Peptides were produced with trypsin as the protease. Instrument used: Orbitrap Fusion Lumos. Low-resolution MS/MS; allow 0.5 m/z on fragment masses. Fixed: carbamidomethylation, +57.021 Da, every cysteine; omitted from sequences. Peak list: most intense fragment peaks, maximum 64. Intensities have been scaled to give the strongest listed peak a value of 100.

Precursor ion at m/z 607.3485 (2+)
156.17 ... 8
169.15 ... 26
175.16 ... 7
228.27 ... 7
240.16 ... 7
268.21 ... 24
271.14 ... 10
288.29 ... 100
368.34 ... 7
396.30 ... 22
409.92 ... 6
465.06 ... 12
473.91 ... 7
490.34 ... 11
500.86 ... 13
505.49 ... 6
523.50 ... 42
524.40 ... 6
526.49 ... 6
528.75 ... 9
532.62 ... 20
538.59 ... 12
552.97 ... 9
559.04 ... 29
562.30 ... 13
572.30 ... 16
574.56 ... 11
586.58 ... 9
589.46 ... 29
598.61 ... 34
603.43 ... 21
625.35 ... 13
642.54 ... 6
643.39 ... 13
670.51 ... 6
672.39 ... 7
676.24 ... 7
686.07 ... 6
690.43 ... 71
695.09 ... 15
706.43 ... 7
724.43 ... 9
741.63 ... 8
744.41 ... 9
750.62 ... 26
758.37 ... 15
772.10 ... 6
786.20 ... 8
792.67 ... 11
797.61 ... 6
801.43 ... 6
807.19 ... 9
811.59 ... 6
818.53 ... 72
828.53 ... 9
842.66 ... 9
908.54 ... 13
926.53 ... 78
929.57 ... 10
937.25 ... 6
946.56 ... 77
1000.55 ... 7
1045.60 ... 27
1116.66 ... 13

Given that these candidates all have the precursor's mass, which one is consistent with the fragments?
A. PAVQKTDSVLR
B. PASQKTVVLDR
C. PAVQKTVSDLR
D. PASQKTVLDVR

The answer is C, PAVQKTVSDLR.

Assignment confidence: almost certain, 99%
Fragment assignments:
169.15 → b2
175.16 → y1
240.16 → a3
268.21 → b3
271.14 → y2-NH3
288.29 → y2
368.34 → a4
396.30 → b4
409.92 → y7 2+
473.91 → y8 2+
490.34 → y4
523.50 → y9 2+
524.40 → b5
559.04 → y10 2+
572.30 → y5-NH3
589.46 → y5
598.61 → prec-H2O 2+
625.35 → b6
672.39 → y6-H2O
690.43 → y6
706.43 → b7-H2O
724.43 → b7
801.43 → y7-NH3
811.59 → b8
818.53 → y7
908.54 → b9-H2O
926.53 → b9
929.57 → y8-NH3
946.56 → y8
1045.60 → y9
1116.66 → y10